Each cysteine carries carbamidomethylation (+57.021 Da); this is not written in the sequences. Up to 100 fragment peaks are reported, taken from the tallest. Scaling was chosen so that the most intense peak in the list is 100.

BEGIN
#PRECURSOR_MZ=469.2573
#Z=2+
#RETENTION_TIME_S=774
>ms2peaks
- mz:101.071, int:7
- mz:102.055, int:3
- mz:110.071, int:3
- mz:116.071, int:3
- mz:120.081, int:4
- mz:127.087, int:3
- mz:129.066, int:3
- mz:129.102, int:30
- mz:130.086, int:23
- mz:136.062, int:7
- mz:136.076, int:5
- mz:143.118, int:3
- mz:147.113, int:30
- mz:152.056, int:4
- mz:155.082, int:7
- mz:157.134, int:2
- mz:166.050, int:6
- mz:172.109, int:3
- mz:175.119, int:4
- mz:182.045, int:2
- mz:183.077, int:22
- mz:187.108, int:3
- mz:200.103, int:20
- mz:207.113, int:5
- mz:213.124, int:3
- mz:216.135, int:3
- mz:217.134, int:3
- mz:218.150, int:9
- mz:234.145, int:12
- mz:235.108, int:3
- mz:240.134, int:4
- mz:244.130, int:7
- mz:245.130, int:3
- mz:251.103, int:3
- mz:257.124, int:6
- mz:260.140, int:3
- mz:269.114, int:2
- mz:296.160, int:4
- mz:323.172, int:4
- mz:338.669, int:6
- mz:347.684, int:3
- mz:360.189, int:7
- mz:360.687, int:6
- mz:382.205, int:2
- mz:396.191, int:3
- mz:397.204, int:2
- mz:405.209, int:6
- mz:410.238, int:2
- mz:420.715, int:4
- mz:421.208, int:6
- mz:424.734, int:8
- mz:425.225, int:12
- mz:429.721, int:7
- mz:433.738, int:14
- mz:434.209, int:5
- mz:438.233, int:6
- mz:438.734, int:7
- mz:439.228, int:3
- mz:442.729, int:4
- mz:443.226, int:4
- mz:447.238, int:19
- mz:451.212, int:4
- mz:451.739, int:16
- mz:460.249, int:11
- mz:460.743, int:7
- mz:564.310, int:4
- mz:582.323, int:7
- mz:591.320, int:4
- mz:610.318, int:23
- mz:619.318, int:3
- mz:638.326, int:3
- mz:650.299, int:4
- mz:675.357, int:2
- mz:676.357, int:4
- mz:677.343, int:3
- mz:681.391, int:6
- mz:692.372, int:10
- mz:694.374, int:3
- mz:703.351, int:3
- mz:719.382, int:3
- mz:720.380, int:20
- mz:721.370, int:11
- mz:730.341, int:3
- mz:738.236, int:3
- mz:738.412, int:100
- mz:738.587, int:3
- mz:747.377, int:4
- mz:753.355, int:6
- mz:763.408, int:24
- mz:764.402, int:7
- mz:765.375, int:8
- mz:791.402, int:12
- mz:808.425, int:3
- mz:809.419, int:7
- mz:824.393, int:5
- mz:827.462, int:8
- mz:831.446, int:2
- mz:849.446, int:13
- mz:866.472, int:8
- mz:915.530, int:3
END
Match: no peptide assigned
Observed mass: 936.500 Da

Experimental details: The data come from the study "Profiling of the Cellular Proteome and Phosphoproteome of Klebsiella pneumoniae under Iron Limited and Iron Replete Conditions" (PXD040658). Taxonomy: Escherichia coli. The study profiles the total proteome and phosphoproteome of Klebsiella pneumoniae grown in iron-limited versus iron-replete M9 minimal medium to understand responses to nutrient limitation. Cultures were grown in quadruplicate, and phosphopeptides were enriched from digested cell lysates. The sample: strain: ATCC 700721; material: cells; treatment: iron replete (10 µM FeSO4); medium: M9 minimal medium; extract: phosphopeptide enrichment (TiO2). The protease used was trypsin. The fragmentation method was HCD, and the measurements were made on Orbitrap Exploris 240.